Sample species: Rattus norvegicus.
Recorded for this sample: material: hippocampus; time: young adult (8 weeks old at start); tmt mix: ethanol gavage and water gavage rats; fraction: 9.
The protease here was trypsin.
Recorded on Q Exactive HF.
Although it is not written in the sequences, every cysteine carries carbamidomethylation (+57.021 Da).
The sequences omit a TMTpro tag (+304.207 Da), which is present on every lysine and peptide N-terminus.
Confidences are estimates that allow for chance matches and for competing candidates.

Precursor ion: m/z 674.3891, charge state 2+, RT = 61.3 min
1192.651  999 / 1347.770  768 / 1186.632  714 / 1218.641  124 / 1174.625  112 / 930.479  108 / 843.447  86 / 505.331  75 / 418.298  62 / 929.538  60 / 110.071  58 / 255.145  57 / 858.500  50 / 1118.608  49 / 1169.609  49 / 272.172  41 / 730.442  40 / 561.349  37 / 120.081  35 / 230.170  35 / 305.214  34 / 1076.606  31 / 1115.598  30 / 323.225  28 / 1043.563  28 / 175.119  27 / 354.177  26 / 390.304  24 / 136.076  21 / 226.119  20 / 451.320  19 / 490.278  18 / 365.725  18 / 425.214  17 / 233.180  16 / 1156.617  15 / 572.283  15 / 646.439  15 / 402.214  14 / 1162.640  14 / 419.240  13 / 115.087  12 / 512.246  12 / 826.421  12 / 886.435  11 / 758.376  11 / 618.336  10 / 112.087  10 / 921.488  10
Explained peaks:
175.12 → y1 +R
272.17 → y2 +P
419.24 → y3 +F
490.28 → y4 +A
618.34 → y5 +Q
843.45 → y7 +PQ
930.48 → y8 +S
418.30 → b1 +L
505.33 → b2 +S
730.44 → b4 +PQ
858.50 → b5 +Q
929.54 → b6 +A
1076.61 → b7 +F
255.15 → y2-NH3
402.21 → y3-NH3
826.42 → y7-NH3
390.30 → a1
1347.77 → parent
112.09 → immonium R-NH3
120.08 → immonium F
305.21 → cleaved tag
Assignment: LSPQQAFPR
Est. probability: 0.99
Modified residues: only the fixed ones; Theoretical neutral mass: 1346.7631 Da; Precursor error: +0.4 ppm; Share of listed intensity explained: 39%; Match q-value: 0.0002; Protein: Brain-enriched guanylate kinase-associated protein (Begain, O88881); Location: 580-588; Observed mass: 1346.764 Da